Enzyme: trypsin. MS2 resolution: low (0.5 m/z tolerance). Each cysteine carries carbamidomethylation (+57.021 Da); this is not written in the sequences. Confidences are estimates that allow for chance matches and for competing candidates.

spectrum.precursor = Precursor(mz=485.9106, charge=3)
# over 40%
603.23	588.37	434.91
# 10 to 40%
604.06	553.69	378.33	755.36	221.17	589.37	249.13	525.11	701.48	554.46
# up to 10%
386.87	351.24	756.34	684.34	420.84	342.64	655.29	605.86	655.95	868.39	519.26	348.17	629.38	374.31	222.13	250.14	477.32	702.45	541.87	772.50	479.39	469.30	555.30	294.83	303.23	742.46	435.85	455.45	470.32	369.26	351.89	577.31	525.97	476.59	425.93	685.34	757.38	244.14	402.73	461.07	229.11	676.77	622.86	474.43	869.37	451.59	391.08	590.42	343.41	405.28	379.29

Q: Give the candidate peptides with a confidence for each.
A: M(ox)GHAAAEALVDAGVK
Confidence in the match: high, 98%

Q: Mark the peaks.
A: y3 = 303.23 | y4 = 374.31 | y6 = 588.37 | y7 = 701.48 | y7 2+ = 351.24 | y8 = 772.50 | y8 2+ = 386.87 | b7 = 684.34 | b8 = 755.36 | b8 2+ = 378.33 | b9 = 868.39 | b9 2+ = 434.91 | b11 2+ = 541.87 | b12 2+ = 577.31 | b13 2+ = 605.86 | y6 iso1 = 589.37 | b7 iso1 = 685.34 | y7 iso1 = 702.45 | b8 iso1 = 756.34 | b9 iso1 = 869.37

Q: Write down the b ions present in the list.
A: b7, b8, b9, b11, b12 and b13.

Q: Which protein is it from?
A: Dihydrodipicolinate reductase N-terminal domain-containing protein (CHLRE_16g656300v5, A8J8G6), residues 9 to 23.

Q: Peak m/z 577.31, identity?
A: The peak at m/z 577.31 is the ion b12 2+, which here means the first 12 residues (MGHAAAEALVDA), charge 2+.

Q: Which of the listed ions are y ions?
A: y3, y4, y6, y7 and y8.